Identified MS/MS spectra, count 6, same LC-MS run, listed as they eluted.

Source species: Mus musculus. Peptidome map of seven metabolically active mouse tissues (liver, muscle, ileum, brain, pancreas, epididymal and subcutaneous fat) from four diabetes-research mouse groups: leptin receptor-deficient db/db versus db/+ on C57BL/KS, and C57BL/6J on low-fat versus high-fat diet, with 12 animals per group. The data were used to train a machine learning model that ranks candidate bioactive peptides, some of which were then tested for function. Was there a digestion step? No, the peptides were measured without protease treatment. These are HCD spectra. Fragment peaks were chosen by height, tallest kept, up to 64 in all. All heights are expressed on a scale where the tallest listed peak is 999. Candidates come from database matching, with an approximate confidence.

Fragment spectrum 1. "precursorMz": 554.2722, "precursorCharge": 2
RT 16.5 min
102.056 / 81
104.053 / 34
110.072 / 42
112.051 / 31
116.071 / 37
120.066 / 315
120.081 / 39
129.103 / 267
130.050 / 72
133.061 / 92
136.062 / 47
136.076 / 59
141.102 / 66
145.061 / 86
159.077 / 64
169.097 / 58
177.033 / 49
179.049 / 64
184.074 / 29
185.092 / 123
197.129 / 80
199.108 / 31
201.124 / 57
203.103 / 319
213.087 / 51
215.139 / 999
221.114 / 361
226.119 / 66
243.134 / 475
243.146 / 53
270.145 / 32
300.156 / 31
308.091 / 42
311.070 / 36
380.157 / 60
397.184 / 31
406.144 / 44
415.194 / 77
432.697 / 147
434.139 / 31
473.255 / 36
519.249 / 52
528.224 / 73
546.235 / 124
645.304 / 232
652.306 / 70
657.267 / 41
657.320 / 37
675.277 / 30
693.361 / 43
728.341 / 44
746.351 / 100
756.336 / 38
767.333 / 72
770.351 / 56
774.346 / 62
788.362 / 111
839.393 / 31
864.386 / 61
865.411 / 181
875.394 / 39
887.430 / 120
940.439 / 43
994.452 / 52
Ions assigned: 102.056 y(1)-H2O, 104.053 immonium M, 120.066 y(1), 201.124 int(VT), 203.103 y(2)-H2O, 215.139 a(2), 221.114 y(2), 243.134 b(2), 243.146 int(NK), 300.156 b(3), 415.194 int(GDNK), 473.255 int(NKMV), 657.320 b(6), 693.361 y(6), 770.351 b(7)-H2O, 788.362 b(7), 865.411 y(8), 887.430 b(8), 994.452 y(9)
Sequence: LEGDNKMVTT (very high)

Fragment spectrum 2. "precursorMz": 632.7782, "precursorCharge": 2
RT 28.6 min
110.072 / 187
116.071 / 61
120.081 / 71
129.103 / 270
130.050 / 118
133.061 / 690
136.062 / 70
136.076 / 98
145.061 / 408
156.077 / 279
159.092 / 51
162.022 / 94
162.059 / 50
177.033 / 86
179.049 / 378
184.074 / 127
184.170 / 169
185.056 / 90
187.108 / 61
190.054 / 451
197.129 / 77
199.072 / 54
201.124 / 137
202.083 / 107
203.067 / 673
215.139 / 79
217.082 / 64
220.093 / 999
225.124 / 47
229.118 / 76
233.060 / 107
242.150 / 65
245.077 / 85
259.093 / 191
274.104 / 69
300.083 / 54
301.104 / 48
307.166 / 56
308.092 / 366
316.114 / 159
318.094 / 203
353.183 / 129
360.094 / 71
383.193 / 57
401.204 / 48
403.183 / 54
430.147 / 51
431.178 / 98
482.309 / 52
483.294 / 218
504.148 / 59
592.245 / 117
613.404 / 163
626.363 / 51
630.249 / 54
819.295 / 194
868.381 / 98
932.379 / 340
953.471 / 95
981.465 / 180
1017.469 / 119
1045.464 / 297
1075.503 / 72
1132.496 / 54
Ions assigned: 133.061 y(1), 162.059 a(1), 190.054 b(1), 202.083 y(2)-H2O, 203.067 y(2)-NH3, 220.093 y(2), 819.295 b(6), 868.381 b(7)-CH4SO, 932.379 b(7), 981.465 b(8)-CH4SO, 1017.469 a(8), 1045.464 b(8), 1075.503 y(9), 1132.496 b(9)
Sequence: [+42.0106]-M[+15.9949]DDQRDLISN (very high)

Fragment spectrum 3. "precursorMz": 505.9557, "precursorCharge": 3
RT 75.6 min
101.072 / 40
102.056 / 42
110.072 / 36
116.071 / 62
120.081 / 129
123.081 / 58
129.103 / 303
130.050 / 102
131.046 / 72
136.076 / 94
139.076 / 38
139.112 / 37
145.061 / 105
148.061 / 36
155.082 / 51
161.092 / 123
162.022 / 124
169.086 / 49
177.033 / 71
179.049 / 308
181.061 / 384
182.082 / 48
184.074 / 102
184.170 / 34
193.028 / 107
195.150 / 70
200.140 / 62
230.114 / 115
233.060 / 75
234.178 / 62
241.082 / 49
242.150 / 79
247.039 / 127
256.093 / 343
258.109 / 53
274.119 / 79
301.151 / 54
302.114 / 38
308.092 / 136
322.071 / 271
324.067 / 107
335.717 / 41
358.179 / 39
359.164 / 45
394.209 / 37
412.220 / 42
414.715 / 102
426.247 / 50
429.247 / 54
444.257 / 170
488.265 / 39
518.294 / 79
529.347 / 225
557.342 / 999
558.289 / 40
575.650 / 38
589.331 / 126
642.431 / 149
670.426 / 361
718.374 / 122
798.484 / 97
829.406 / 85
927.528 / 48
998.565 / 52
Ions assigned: 101.072 immonium Q, 102.056 immonium E, 161.092 y(2), 301.151 int(TQA), 335.717 b(6)++, 414.715 y(8)-H2O++, 426.247 b(4)-H2O, 429.247 int(AKTQ), 444.257 b(4), 518.294 y(5), 529.347 a(5), 557.342 b(5), 589.331 y(6), 642.431 a(6), 670.426 b(6), 718.374 y(7), 798.484 b(7), 829.406 y(8)-NH3, 927.528 b(8), 998.565 b(9)
Sequence: RISSLLQEAKTQAA (very high)

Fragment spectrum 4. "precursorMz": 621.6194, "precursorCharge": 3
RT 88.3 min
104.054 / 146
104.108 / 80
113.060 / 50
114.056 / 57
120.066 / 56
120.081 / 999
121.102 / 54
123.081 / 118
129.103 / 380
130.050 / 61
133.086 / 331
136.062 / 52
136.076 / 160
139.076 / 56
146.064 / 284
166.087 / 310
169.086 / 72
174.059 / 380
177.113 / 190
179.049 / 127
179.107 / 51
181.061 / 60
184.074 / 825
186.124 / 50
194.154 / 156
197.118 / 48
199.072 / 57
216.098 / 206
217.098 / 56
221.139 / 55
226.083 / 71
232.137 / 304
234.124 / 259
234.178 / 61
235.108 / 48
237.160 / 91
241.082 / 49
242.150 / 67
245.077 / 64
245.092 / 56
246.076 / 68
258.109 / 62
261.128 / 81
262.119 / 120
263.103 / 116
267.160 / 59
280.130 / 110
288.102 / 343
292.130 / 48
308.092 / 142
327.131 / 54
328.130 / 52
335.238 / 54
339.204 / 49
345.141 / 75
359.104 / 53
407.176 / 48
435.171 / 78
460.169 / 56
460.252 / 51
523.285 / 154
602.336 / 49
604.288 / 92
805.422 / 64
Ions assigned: 104.054 immonium M, 120.081 immonium F, 136.076 immonium Y, 146.064 a(1), 166.087 y(1), 174.059 b(1), 262.119 y(2)-H2O, 263.103 y(2)-NH3, 280.130 y(2), 288.102 b(2), 292.130 int(FSG), 327.131 int(SQE-H2O), 345.141 int(SQE), 407.176 a(3), 435.171 b(3)
Sequence: [+42.0106]-MNFSGKYQLQSQENF (high)

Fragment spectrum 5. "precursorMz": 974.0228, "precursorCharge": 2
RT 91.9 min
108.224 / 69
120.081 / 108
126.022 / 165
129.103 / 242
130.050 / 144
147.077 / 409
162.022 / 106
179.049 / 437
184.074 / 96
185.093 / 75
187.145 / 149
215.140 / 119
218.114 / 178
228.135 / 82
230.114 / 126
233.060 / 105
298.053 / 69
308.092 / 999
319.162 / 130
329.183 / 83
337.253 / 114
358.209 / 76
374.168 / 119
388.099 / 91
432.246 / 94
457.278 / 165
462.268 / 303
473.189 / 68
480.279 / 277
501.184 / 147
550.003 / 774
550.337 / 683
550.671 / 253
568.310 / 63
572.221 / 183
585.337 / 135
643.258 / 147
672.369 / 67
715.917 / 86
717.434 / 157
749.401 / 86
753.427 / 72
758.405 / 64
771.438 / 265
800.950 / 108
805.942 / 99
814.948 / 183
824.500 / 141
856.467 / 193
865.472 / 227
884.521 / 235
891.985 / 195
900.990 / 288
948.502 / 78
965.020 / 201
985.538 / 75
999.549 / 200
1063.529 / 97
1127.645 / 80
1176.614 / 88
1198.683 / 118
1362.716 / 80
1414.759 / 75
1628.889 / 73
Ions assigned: 130.050 y(1)-NH3, 147.077 y(1), 218.114 y(2), 319.162 y(3), 329.183 int(TQV), 358.209 b(3), 432.246 y(4), 457.278 b(4), 568.310 b(5)-NH3, 585.337 b(5), 672.369 b(6), 749.401 b(14)-H2O++, 753.427 b(7)-H2O, 758.405 b(14)++, 771.438 b(7), 805.942 b(15)-H2O++, 814.948 b(15)++, 856.467 b(16)-H2O++, 865.472 b(16)++, 884.521 b(8), 891.985 b(17)-H2O++, 900.990 b(17)++, 948.502 y(9), 965.020 precursor-H2O++, 999.549 b(9), 1063.529 y(10), 1127.645 b(10), 1176.614 y(11), 1198.683 b(11), 1362.716 y(13), 1414.759 b(13), 1628.889 b(15)
Sequence: KTQVQSVIDKASETLTAQ (very high)

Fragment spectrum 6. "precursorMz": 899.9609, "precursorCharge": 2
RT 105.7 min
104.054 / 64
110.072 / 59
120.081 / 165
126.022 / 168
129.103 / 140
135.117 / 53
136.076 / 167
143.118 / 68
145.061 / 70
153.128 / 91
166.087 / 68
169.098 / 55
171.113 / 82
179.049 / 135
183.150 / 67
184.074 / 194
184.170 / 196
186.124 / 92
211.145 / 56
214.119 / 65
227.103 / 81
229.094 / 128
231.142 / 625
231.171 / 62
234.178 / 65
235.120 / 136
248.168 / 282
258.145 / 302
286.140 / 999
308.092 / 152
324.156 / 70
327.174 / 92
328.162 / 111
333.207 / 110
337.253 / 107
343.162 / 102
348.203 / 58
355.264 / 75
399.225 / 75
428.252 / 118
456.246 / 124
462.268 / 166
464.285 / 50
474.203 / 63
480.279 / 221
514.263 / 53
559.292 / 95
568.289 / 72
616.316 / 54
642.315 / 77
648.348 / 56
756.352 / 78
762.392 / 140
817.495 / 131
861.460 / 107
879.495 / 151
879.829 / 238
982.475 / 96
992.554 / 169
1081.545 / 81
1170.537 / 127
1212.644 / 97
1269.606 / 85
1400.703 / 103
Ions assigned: 104.054 immonium M, 110.072 immonium H, 136.076 immonium Y, 145.061 a(2), 231.171 y(2), 258.145 a(3), 286.140 b(3), 328.162 int(VNN), 348.203 int(PHI), 399.225 b(4), 428.252 a(5), 456.246 b(5), 648.348 int(PHISVN), 992.554 y(9), 1212.644 y(11), 1400.703 y(13)
Sequence: DGILGMGYPHISVNNVL (high)